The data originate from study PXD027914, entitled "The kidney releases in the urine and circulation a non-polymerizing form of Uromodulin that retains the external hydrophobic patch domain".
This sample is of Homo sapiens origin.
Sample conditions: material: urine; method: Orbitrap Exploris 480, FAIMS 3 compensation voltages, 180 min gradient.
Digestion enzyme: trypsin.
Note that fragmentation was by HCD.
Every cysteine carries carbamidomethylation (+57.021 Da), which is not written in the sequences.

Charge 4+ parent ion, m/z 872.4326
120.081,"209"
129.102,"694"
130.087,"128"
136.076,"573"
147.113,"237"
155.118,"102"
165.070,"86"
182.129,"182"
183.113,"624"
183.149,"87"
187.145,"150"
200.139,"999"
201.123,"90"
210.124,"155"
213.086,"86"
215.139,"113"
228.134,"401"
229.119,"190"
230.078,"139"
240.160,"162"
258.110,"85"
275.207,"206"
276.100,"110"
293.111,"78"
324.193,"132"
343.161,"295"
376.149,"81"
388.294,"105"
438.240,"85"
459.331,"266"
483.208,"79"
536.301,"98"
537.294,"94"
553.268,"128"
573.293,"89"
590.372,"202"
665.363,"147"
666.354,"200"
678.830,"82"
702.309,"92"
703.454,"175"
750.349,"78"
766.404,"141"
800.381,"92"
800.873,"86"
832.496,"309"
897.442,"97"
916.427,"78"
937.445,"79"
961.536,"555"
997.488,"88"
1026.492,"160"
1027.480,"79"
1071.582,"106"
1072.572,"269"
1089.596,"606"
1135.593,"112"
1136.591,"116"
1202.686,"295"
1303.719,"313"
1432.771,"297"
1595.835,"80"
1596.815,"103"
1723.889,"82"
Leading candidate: QVLDNLTMEKSDLEM[Oxidation]QYETLQEELMALKK
Certainty: very likely, 95%
PTMs: oxidation on M15; Molecular formula: C149H248N36O53S3; Calculated mass: 3485.6980 Da; Intensity explained: 76%; Cleavages seen: 15 of 28; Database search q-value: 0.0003; Taxon: Homo sapiens; Residues the ladder does not order: Q1-V2, L3-M15
Annotation:
y1-H2O 129.10
y1-NH3 130.09
imm Y 136.08
y1 147.11
int. LT-CO 187.15
a2 200.14
int. LD-CO 201.12
b2-H2O 210.12
int. LT 215.14
b2 228.13
int. LD 229.12
int. DN 230.08
int. QE 258.11
y2 275.21
int. M[Oxidation]Q 276.10
int. YE 293.11
b3-NH3 324.19
int. LDN 343.16
y3 388.29
y4 459.33
y9-H2O++ 536.30
y5 590.37
b6-H2O 665.36
b12-H2O++ 678.83
y6 703.45
b7-H2O 766.40
b14-NH3++ 800.38
y7 832.50
b8-H2O 897.44
b16-H2O++ 937.45
y8 961.54
b9-H2O 1026.49
b9-NH3 1027.48
y9-H2O 1071.58
y9-NH3 1072.57
y9 1089.60
y10 1202.69
y11 1303.72
y12 1432.77
y13 1595.84
y14 1723.89